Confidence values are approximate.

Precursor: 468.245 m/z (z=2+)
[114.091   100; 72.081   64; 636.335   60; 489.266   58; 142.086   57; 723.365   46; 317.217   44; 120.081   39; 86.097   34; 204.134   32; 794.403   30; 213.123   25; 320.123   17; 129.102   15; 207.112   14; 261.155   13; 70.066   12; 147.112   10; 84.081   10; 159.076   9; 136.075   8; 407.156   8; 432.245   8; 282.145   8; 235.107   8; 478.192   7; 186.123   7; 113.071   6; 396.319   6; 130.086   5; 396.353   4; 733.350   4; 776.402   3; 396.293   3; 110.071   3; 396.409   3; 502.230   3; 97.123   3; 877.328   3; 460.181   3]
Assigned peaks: {"imm. V": 72.081, "imm. K-NH3": 84.081, "imm. L/I": 86.097, "a1": 114.091, "imm. F": 120.081, "y1-H2O": 129.102, "y1-NH3": 130.086, "b1": 142.086, "y1": 147.112, "int. AS": 159.076, "y2-H2O": 186.123, "y2": 204.134, "int. SF-CO": 207.112, "b2": 213.123, "int. SF": 235.107, "b3-H2O": 282.145, "y3": 317.217, "int. FGD": 320.123, "int. SFGD": 407.156, "y4": 432.245, "y5": 489.266, "y6": 636.335, "y7": 723.365, "y8": 794.403}
Call: [Acetyl]-VASFGDLGK (99%)
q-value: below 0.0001
Protein match: Voltage-dependent anion-selective channel,putative (G4M1U8)
Position in protein: 2-10
Measured neutral mass: 934.475 Da

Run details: The sample comes from Schistosoma mansoni. Sample details: material: esophageal fragment of adult worm; time: adult, 45 days after mouse infection. Digest: trypsin. The instrument used was Q Exactive HF.